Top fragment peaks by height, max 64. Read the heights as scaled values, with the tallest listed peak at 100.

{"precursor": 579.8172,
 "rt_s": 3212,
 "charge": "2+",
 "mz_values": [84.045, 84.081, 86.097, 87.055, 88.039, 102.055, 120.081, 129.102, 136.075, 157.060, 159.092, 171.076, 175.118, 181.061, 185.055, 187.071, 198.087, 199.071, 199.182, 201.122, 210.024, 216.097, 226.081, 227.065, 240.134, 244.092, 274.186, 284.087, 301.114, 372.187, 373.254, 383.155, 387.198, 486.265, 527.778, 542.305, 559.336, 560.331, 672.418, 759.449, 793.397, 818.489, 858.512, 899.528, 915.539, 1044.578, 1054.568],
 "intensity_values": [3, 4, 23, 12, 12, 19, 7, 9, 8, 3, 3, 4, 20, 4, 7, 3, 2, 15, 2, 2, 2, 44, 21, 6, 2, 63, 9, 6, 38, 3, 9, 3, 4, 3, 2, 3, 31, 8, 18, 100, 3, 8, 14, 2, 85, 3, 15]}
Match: NEGVSIWVVR (prob. 0.99)
Modified residues: none; Calculated mass: 1157.6193 Da; Share of listed intensity explained: 81%; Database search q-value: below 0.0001; From protein: Phenylacetic acid degradation protein PaaB (RAM_07950, A0A9R0U722); Residues: 70-79; Protein's organism: Amycolatopsis mediterranei; Measured neutral mass: 1157.620 Da; Order taken from the database: none
Annotation: 84.045 E-H2O immonium, 86.097 L/I immonium, 87.055 a1, 102.055 E immonium, 159.092 W immonium, 175.118 y1, 187.071 internal EG, 201.122 internal SI, 216.097 a2, 226.081 b2-H2O, 227.065 b2-NH3, 244.092 b2, 274.186 y2, 284.087 b3-NH3, 301.114 b3, 373.254 y3, 383.155 b4-NH3, 542.305 y4-NH3, 559.336 y4, 672.418 y5, 759.449 y6, 858.512 y7, 915.539 y8, 1044.578 y9

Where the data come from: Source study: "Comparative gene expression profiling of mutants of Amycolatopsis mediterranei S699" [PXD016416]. The sample comes from Amycolatopsis mediterranei S699. The protease here was trypsin. The measurements were made on Q Exactive.